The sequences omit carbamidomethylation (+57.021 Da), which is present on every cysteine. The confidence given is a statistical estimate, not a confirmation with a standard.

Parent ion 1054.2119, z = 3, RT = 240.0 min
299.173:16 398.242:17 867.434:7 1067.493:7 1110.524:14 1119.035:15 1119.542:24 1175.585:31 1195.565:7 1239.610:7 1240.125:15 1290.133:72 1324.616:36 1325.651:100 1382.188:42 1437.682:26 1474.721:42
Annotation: 299.17: internal GQL, 398.24: b(4), 867.43: y(7), 1067.49: y(9), 1110.52: y(19)-NH3++, 1119.04: y(19)++, 1119.54: y(19)++ iso1, 1175.59: y(20)++, 1195.57: y(10), 1239.61: y(21)++, 1290.13: y(22)++, 1324.62: y(11), 1325.65: y(23)++, 1382.19: y(24)++, 1437.68: y(12), 1474.72: y(26)++
Match: LVGQLATQLQDEADLKIEQAESTFTQQR (strong, 90%)
Modified residues: none; Calculated monoisotopic mass: 3159.6048 Da; Share of listed intensity explained: 97%; Bond coverage: 12 of 27; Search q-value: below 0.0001; Taxon: Pseudomonas putida; Measured neutral mass: 3159.614 Da; Residues the ladder does not order: L1-V2, G3-Q4, Q10-K16, A20-E21, S22-R28

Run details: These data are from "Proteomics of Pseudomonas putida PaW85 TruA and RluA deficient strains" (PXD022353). The biological source of the sample is Pseudomonas putida KT2440. Conditions of this sample: strain: PaW85 (KT2440 isogenic); material: whole cells; genotype: rluA deletion; medium: M9 glucose + casamino acids; time: mid-log phase. The enzyme used for digestion was trypsin. Spectra from LTQ Orbitrap XL.